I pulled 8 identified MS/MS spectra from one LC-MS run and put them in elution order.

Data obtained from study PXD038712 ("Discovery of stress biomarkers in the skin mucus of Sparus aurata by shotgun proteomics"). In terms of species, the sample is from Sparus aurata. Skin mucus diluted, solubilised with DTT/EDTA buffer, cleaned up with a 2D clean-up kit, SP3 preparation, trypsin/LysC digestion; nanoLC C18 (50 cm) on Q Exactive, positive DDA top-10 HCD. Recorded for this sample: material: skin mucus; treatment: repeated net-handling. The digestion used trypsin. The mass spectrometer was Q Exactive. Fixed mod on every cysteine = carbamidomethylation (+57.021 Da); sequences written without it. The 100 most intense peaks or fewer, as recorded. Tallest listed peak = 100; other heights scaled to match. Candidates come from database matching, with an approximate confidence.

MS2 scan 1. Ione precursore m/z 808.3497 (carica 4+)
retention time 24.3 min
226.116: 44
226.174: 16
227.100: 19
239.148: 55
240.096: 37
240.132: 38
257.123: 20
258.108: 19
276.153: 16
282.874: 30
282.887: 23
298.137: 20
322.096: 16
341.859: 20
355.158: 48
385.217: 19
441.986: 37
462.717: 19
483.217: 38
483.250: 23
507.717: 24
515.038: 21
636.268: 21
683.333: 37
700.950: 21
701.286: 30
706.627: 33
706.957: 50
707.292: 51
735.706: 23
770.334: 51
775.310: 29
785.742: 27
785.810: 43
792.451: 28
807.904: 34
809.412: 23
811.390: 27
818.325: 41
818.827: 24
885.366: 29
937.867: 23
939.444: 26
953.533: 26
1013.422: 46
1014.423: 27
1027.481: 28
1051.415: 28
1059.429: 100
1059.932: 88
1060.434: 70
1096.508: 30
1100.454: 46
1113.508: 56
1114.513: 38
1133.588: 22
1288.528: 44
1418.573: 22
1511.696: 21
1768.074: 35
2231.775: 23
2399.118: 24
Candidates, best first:
- KQPEAEQQSSPQEQSMETSSGADGGHDQEK (90%)
Precursor mass error: -0.1 ppm
Share of listed intensity explained: 64%
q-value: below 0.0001
Protein match: tRNA (adenine(58)-N(1))-methyltransferase non-catalytic subunit TRM6 (TRMT6, A0A671U5F9)
Position in protein: 286-315
Protein's organism: Sparus aurata
Stretches of unproven order: K1-E4, A5-E6, P11-Q14, S15-E17, T18-S19, G21-A22, G24-Q28, E29-K30
Marked peaks: 276.153 [y2], 770.334 [y7], 885.366 [y8], 1013.422 [y10], 1100.454 [y11], 1288.528 [y13], 818.325 [y16^2], 1059.429 [y20^2], 706.627 [y20^3], 483.250 [b4], 683.333 [b6], 811.390 [b7], 939.444 [b8], 1113.508 [b10], 937.867 [y18-H2O^2], 239.148 [b2-H2O], 240.132 [b2-NH3], 226.116 [internal QP], 227.100 [internal PE], 240.096 [internal EQ-H2O], 257.123 [internal QQ], 258.108 [internal EQ], 298.137 [internal PEA], 355.158 [internal QPE], 483.217 [internal PQEQ], 701.286 [internal PQEQSM], 706.957 [y20^3 isotope], 707.292 [y20^3 2nd isotope], 818.827 [y16^2 isotope], 1014.423 [y10 isotope], 1059.932 [y20^2 isotope], 1060.434 [y20^2 2nd isotope], 1114.513 [b10 isotope]

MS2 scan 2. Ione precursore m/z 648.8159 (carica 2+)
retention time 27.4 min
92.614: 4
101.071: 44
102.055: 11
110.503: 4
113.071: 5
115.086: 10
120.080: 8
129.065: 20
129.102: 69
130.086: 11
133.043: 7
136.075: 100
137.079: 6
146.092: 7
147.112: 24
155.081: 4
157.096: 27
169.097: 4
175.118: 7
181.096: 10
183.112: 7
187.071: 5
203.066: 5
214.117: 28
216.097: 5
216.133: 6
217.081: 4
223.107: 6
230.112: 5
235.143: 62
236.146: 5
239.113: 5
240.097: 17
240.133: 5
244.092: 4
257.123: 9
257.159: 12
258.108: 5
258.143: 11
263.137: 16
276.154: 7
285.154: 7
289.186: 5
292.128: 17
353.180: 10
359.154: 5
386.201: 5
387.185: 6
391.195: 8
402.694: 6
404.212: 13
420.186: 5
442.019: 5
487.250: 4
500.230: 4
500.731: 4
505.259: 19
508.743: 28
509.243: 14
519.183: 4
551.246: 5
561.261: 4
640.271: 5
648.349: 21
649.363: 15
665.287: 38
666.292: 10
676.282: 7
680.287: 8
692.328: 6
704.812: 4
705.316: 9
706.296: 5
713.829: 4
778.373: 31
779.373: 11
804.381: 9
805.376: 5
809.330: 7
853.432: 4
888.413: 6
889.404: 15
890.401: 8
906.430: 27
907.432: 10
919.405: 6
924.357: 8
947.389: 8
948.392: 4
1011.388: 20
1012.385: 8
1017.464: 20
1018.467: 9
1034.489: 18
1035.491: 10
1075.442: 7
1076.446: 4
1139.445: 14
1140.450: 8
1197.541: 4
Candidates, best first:
- VYQQLCTQEK (99%)
Precursor mass error: -0.6 ppm
Share of listed intensity explained: 63%
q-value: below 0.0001
Protein match: Conserved oligomeric Golgi complex subunit 4 (COG4, A0A671UC72)
Position in protein: 37-46
Protein's organism: Sparus aurata
Stretches of unproven order: none
Marked peaks: 147.112 [y1], 276.154 [y2], 404.212 [y3], 505.259 [y4], 665.287 [y5], 778.373 [y6], 906.430 [y7], 1034.489 [y8], 1197.541 [y9], 263.137 [b2], 391.195 [b3], 129.102 [y1-H2O], 130.086 [y1-NH3], 258.143 [y2-H2O], 386.201 [y3-H2O], 387.185 [y3-NH3], 487.250 [y4-H2O], 888.413 [y7-H2O], 889.404 [y7-NH3], 1017.464 [y8-NH3], 508.743 [y8-H2O^2], 235.143 [a2], 230.112 [internal TQ], 240.097 [internal QE-H2O], 257.123 [internal QQ], 258.108 [internal QE], 292.128 [internal YQ], 359.154 [internal TQE], 420.186 [internal YQQ], 519.183 [internal CTQE], 101.071 [imm(Q)], 102.055 [imm(E)], 133.043 [imm(C(cam))], 136.075 [imm(Y)], 137.079 [imm(Y) isotope], 236.146 [a2 isotope], 509.243 [y8-H2O^2 isotope], 666.292 [y5 isotope], 779.373 [y6 isotope], 890.401 [y7-NH3 isotope], 907.432 [y7 isotope], 1018.467 [y8-NH3 isotope], 1035.491 [y8 isotope]
Looks chimeric with: GVGASDEEM[+15.9949]DAAK (2+), giving 157.096 [b2], 214.117 [b3], 285.154 [b4], 289.186 [y3], 551.246 [y5], 680.287 [y6], 809.330 [y7], 924.357 [y8], 1011.388 [y9], 1139.445 [y11]

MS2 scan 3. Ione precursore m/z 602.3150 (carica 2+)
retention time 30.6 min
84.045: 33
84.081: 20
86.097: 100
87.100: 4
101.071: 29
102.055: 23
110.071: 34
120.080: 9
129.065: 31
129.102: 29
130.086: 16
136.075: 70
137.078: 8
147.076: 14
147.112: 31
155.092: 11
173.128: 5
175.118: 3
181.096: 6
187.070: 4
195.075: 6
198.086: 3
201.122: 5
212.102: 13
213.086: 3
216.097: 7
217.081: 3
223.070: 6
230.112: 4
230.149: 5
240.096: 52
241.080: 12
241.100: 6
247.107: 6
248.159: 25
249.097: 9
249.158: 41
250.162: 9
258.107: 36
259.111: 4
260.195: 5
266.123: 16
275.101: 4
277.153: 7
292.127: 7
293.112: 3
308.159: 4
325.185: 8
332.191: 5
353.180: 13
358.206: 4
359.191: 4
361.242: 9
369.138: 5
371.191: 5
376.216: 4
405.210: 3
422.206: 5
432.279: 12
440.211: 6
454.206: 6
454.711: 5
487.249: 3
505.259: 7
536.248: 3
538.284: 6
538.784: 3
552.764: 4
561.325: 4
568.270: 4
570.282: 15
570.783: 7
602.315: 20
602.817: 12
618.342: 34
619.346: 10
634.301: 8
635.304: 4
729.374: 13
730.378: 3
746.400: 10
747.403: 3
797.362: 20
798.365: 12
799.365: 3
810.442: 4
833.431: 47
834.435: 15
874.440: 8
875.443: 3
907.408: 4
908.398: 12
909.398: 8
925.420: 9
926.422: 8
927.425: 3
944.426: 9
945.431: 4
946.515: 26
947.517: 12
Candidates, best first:
- EQLSQGEALTK (99%)
Precursor mass error: +1.0 ppm
Share of listed intensity explained: 57%
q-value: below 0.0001
Protein match: IQ motif containing GTPase activating protein 1 (IQGAP1, A0A671W2W0)
Position in protein: 451-461
Protein's organism: Sparus aurata
Stretches of unproven order: E1-Q2
Marked peaks: 147.112 [y1], 248.159 [y2], 361.242 [y3], 432.279 [y4], 561.325 [y5], 618.342 [y6], 746.400 [y7], 833.431 [y8], 946.515 [y9], 258.107 [b2], 371.191 [b3], 129.102 [y1-H2O], 130.086 [y1-NH3], 230.149 [y2-H2O], 729.374 [y7-NH3], 240.096 [b2-H2O], 241.080 [b2-NH3], 353.180 [b3-H2O], 440.211 [b4-H2O], 568.270 [b5-H2O], 102.055 [a1], 230.112 [a2], 602.315 [p^2], 173.128 [internal LS-CO], 187.070 [internal GE], 198.086 [internal SQ-H2O], 201.122 [internal LS], 216.097 [internal SQ], 84.045 [imm(E-H2O)], 84.081 [imm(K-NH3)], 86.097 [imm(L/I)], 101.071 [imm(Q)], 87.100 [imm(L/I) isotope], 241.100 [b2-H2O isotope], 259.111 [b2 isotope], 602.817 [p^2 isotope], 619.346 [y6 isotope], 730.378 [y7-NH3 isotope], 747.403 [y7 isotope], 834.435 [y8 isotope], 947.517 [y9 isotope]
Looks chimeric with: LYQYEEQTK (2+), giving 277.153 [b2], 376.216 [y3], 405.210 [b3], 505.259 [y4], 634.301 [y5], 797.362 [y6], 925.420 [y7]

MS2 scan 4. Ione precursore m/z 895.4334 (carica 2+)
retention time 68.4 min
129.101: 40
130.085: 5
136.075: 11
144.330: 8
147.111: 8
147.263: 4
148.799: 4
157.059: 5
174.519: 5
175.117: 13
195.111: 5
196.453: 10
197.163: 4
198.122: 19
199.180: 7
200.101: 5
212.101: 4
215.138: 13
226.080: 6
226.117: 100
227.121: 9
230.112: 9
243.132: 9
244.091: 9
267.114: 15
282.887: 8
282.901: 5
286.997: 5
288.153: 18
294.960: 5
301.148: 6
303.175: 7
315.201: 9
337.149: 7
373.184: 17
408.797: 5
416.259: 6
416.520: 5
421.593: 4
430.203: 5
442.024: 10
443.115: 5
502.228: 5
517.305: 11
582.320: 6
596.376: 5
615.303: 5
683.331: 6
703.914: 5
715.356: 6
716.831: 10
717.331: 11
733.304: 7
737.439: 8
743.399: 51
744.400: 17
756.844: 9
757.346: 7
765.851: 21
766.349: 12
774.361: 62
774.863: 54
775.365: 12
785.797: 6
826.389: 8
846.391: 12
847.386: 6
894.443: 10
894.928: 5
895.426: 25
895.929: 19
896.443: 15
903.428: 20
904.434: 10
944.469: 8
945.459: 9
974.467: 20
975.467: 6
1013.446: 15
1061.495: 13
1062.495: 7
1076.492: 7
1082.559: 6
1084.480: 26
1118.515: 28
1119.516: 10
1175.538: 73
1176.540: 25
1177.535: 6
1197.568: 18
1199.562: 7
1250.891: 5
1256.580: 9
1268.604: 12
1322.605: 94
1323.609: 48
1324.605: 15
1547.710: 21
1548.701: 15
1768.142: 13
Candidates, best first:
- LEPQFGGSACPETIQR (99%)
Precursor mass error: +3.2 ppm
Share of listed intensity explained: 64%
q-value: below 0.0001
Protein match: Spondin-1 (SPON1, A0A671UFC6)
Position in protein: 691-706
Protein's organism: Sparus aurata
Stretches of unproven order: L1-E2, P3-Q4, P11-E12
Marked peaks: 175.117 [y1], 303.175 [y2], 416.259 [y3], 517.305 [y4], 743.399 [y6], 903.428 [y7], 974.467 [y8], 1061.495 [y9], 1118.515 [y10], 1175.538 [y11], 1322.605 [y12], 1547.710 [y14], 774.361 [y14^2], 243.132 [b2], 615.303 [b5], 716.831 [y13-H2O^2], 765.851 [y14-NH3^2], 215.138 [a2], 895.426 [p^2], 198.122 [internal PQ-CO], 226.117 [internal PQ], 373.184 [internal PQF], 430.203 [internal PQFG], 502.228 [internal EPQF], 227.121 [internal PQ isotope], 717.331 [y13-H2O^2 isotope], 744.400 [y6 isotope], 766.349 [y14-NH3^2 isotope], 774.863 [y14^2 isotope], 775.365 [y14^2 2nd isotope], 895.929 [p^2 isotope], 904.434 [y7 isotope], 975.467 [y8 isotope], 1062.495 [y9 isotope], 1119.516 [y10 isotope], 1176.540 [y11 isotope], 1177.535 [y11 2nd isotope], 1323.609 [y12 isotope], 1324.605 [y12 2nd isotope], 1548.701 [y14 isotope]

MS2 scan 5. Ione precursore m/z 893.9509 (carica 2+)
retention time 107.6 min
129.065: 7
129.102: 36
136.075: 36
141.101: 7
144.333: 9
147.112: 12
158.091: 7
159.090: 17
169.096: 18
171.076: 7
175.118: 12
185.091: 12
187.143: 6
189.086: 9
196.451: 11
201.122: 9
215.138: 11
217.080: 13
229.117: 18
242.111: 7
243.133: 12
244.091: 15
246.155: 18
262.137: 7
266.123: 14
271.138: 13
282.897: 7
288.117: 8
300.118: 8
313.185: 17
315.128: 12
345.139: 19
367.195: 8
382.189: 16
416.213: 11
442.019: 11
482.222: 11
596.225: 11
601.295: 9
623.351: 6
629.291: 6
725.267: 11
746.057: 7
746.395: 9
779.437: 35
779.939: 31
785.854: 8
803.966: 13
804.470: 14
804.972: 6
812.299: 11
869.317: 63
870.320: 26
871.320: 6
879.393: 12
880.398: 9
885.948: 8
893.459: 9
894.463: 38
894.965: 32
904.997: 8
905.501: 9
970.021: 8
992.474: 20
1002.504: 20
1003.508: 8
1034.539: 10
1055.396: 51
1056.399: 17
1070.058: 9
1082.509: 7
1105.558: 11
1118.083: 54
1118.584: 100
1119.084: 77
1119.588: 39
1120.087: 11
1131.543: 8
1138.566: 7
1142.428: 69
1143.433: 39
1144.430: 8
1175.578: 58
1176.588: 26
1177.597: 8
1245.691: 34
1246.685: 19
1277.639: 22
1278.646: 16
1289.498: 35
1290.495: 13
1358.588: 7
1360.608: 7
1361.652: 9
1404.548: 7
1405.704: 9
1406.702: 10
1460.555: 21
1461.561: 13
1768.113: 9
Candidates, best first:
- LMHQTALLSTAMQDAR (90%)
Precursor mass error: +0.4 ppm
Share of listed intensity explained: 9%
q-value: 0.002
Protein match: thioredoxin-disulfide reductase (NADPH) (TXNRD3, A0A671UZH0)
Position in protein: 185-200
Protein's organism: Sparus aurata
Stretches of unproven order: L1-H3, T5-A6, S9-D14
Marked peaks: 175.118 [y1], 246.155 [y2], 879.393 [y8], 992.474 [y9], 1105.558 [y10], 1277.639 [y12], 1405.704 [y13], 382.189 [b3], 158.091 [y1-NH3], 880.398 [y8 isotope], 1278.646 [y12 isotope], 1406.702 [y13 isotope]

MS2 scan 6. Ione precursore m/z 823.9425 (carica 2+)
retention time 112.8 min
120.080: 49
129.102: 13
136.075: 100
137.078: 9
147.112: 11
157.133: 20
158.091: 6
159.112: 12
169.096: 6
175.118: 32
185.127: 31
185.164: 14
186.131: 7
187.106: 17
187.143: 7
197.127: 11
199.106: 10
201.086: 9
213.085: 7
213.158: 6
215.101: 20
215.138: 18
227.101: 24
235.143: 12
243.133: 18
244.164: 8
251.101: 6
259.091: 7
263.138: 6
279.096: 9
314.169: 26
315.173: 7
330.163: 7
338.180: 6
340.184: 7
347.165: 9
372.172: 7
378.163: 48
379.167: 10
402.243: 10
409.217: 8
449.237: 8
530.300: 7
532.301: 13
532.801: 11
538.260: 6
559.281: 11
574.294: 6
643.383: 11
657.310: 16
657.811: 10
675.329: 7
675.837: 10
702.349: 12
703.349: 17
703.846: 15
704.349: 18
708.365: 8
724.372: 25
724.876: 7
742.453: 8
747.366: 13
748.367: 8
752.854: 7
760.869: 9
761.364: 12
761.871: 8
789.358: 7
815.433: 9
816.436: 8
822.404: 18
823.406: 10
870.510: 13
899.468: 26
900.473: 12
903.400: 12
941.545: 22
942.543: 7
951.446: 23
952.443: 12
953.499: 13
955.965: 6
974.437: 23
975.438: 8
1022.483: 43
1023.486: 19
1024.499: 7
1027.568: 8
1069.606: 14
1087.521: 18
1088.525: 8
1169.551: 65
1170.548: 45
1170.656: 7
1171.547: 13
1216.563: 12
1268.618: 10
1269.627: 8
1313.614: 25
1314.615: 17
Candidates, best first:
- LTDFTQAQVLQGLGR (90%)
Precursor mass error: -5.1 ppm
Share of listed intensity explained: 17%
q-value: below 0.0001
Protein match: NBAS subunit of NRZ tethering complex (NBAS, A0A671WDC9)
Position in protein: 1635-1649
Protein's organism: Sparus aurata
Stretches of unproven order: L1-T2, G12-G14
Marked peaks: 175.118 [y1], 402.243 [y4], 530.300 [y5], 643.383 [y6], 742.453 [y7], 870.510 [y8], 941.545 [y9], 1069.606 [y10], 1170.656 [y11], 215.138 [b2], 330.163 [b3], 158.091 [y1-NH3], 708.365 [y13-NH3^2], 197.127 [b2-H2O], 187.143 [a2], 815.433 [p-NH3^2], 120.080 [imm(F)], 942.543 [y9 isotope]

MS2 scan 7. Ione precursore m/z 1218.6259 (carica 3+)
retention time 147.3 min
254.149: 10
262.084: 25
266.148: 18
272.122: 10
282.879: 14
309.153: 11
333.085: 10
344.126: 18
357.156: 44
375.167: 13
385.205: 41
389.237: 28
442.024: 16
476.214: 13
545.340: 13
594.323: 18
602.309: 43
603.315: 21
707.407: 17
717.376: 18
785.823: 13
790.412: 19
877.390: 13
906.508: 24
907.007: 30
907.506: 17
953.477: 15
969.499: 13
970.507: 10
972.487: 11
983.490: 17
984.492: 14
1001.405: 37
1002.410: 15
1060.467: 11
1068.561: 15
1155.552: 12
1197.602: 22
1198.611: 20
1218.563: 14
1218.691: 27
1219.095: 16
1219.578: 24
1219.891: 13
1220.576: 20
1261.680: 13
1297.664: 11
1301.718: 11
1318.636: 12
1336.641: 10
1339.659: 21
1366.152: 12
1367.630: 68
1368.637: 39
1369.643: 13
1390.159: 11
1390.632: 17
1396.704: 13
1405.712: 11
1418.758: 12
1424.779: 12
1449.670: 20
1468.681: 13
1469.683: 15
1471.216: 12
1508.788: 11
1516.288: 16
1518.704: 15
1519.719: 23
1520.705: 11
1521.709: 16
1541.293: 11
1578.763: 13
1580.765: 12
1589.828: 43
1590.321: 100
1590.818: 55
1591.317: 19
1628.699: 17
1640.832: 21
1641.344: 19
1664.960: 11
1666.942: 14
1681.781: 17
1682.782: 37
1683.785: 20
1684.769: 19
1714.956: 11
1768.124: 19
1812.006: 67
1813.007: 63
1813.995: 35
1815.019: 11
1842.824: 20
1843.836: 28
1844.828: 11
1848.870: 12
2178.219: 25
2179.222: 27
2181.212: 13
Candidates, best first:
- ITCTPDMAYGATGHPGVIPPNATLIFDVELLKIE (90%)
Precursor mass error: +1.0 ppm
Share of listed intensity explained: 30%
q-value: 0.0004
Protein match: peptidylprolyl isomerase (FKBP1B, A0A671UJ52)
Position in protein: 75-108
Protein's organism: Sparus aurata
Stretches of unproven order: I1-C3, D6-H14, P15-I18, P20-L31, K32-E34
Marked peaks: 389.237 [y3], 1714.956 [y15], 1812.006 [y16], 906.508 [y16^2], 2178.219 [y20], 1541.293 [y29^2], 1589.828 [y30^2], 375.167 [b3], 476.214 [b4], 357.156 [b3-H2O], 1339.659 [b26-H2O^2], 907.007 [y16^2 isotope], 907.506 [y16^2 2nd isotope], 1590.321 [y30^2 isotope], 1590.818 [y30^2 2nd isotope], 1591.317 [y30^2 3rd isotope], 1813.007 [y16 isotope], 2179.222 [y20 isotope]

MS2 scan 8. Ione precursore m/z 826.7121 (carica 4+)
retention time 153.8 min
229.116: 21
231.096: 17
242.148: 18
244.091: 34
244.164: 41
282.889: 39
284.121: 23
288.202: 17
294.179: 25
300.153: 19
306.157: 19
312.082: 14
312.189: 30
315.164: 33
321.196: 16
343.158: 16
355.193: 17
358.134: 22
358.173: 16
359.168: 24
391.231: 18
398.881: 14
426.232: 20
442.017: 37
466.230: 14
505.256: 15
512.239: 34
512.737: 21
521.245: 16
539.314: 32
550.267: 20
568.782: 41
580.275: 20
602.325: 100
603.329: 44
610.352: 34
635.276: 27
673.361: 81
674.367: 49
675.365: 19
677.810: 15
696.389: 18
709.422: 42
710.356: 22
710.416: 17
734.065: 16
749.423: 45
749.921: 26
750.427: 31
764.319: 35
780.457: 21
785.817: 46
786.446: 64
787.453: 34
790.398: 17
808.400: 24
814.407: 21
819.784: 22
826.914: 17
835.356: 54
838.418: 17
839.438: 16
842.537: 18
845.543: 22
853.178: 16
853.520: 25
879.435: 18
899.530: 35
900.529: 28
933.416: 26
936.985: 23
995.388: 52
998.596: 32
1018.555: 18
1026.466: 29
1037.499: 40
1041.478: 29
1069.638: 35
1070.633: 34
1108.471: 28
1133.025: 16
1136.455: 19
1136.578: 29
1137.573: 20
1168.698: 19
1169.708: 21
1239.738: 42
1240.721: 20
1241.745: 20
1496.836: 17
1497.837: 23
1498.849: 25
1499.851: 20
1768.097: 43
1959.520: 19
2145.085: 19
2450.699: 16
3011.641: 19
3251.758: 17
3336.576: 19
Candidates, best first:
- TVNENPGEVTLVTTAPLTNLAVAVLLAPNFPK (90%)
Precursor mass error: +2.0 ppm
Share of listed intensity explained: 37%
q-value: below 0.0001
Protein match: Inosine-uridine preferring nucleoside hydrolase-like (LOC115576895, A0A671UFI0)
Position in protein: 270-301
Protein's organism: Sparus aurata
Stretches of unproven order: T1-N3, E4-T10, L11-L20, P28-N29, P31-K32
Marked peaks: 244.164 [y2], 391.231 [y3], 602.325 [y5], 673.361 [y6], 786.446 [y7], 899.530 [y8], 998.596 [y9], 1069.638 [y10], 1168.698 [y11], 1239.738 [y12], 315.164 [b3], 1041.478 [b10], 242.148 [internal AVA], 284.121 [internal PGE], 294.179 [internal PLT-H2O], 312.189 [internal PLT], 343.158 [internal VNE], 358.134 [internal NEN], 359.168 [internal PNF], 426.232 [internal PLTN], 539.314 [internal PLTNL], 610.352 [internal PLTNLA], 603.329 [y5 isotope], 674.367 [y6 isotope], 675.365 [y6 2nd isotope], 787.453 [y7 isotope], 900.529 [y8 isotope], 1070.633 [y10 isotope], 1169.708 [y11 isotope]